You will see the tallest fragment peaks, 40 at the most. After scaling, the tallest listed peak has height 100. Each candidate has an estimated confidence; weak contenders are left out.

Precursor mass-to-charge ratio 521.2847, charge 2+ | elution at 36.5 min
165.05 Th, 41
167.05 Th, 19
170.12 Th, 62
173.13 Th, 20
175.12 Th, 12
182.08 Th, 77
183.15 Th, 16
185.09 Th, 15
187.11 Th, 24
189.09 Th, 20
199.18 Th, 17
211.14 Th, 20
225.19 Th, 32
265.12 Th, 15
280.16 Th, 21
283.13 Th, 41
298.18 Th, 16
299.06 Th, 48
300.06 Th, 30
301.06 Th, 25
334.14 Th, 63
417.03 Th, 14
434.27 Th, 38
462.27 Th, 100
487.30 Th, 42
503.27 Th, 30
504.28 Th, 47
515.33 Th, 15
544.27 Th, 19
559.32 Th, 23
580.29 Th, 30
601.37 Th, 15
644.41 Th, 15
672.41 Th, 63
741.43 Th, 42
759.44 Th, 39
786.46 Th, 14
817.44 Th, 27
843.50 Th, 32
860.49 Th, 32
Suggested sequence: KGYIPLSTY
Assignment confidence: 99%
Mods: none
Calculated monoisotopic mass: 1040.5542 Da
Share of listed intensity explained: 44%
Bond coverage: 5 of 8
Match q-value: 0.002
Neutral mass: 1040.555 Da
Termini: one end was not made by the enzyme
Residues the ladder does not order: K1-I4
Explained peaks: y1 182.08; y2-H2O 265.12; b5++ 280.16; y2 283.13; int PLS 298.18; a4 434.27; b4 462.27; b5 559.32; y5 580.29; a6 644.41; b6 672.41; b7-H2O 741.43; b7 759.44; b8 860.49

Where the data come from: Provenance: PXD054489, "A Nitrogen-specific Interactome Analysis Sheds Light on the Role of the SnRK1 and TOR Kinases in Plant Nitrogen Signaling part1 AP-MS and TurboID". The sample material stems from Arabidopsis thaliana. Sample conditions: strain: PSB-D cell culture; material: cell suspension culture cells. Digested with trypsin. Recorded on Q Exactive.